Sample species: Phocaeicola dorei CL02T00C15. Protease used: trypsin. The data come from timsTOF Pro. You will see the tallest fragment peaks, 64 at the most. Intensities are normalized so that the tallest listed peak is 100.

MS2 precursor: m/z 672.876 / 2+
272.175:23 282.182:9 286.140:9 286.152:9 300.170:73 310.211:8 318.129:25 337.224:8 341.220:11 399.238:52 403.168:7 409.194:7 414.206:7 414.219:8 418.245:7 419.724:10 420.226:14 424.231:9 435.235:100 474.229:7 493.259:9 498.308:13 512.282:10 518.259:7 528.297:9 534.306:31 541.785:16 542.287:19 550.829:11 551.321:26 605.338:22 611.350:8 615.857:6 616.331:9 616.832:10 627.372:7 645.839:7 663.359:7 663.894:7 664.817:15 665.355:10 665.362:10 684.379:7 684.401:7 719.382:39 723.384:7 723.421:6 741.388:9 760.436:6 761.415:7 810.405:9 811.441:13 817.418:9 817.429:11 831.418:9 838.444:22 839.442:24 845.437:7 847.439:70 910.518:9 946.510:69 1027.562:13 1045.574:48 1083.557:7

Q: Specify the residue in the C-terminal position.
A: Arginine, R.

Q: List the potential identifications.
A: LWVVQNAVPYR
Estimated probability: 99%

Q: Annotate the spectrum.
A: 435.235 is y3, 534.306 is y4, 605.338 is y5, 719.382 is y6, 847.439 is y7, 424.231 is y7²⁺, 946.510 is y8, 1045.574 is y9, 616.331 is y10²⁺, 300.170 is b2, 399.238 is b3, 498.308 is b4, 811.441 is b7, 910.518 is b8, 723.384 is b6-NH3, 272.175 is a2, 286.152 is internal WV, 616.832 is y10²⁺+i

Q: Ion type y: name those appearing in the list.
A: y3, y4, y5, y6, y7, y8, y9 and y10.

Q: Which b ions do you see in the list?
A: b2, b3, b4, b7 and b8.

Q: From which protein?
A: Uncharacterized protein (GKD17_03290, A0A858XIV2), residues 61 to 71 (other genes whose proteins hold it: 3).

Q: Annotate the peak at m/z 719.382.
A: m/z 719.382 is due to y6, that is, the last 6 residues (NAVPYR), charge 1+.